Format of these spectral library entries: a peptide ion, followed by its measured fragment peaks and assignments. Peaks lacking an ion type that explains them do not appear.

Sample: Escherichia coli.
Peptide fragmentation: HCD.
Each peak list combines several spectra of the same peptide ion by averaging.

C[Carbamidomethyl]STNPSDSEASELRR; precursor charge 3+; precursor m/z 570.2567
- 133.044=18% a1
- 175.119=33% y1
- 220.076=18% a2
- 248.070=15% b2
- 331.107=11% b3-18
- 474.250=29% y8^2
- 575.279=13% y10^2
- 614.800=9% y11-18^2
- 615.291=10% y11-17^2
- 623.806=100% y11^2
- 680.827=23% y12^2
- 731.352=36% y13^2
- 774.867=15% y14^2
Probability correct: 99%